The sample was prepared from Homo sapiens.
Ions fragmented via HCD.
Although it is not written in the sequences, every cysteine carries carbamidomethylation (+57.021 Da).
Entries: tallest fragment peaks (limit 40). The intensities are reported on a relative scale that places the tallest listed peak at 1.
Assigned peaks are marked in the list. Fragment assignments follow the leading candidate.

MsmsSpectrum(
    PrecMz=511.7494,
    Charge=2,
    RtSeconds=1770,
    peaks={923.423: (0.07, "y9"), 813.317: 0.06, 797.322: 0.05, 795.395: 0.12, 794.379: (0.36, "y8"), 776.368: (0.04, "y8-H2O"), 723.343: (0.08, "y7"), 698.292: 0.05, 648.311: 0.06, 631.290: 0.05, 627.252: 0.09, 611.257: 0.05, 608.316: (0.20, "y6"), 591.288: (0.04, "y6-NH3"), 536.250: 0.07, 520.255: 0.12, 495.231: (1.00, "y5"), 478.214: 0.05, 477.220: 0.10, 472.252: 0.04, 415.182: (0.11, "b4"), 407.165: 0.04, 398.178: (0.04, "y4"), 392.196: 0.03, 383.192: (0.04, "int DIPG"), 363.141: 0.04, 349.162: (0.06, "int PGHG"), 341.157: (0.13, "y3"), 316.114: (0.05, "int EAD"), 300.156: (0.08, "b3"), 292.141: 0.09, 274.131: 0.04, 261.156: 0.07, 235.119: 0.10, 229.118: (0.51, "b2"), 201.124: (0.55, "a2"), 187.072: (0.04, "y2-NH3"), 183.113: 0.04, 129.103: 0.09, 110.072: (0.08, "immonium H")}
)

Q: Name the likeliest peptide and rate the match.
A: {"VEADIPGHGQ": "99%"}
Further peaks fit a co-eluting peptide: HPGDFGADAQGAM[+15.9949]NK (3+, m/z 511.22): b2 235.12, y2 261.16, b3 292.14, b4 407.17, y5 536.25, b6 611.26, b8 797.32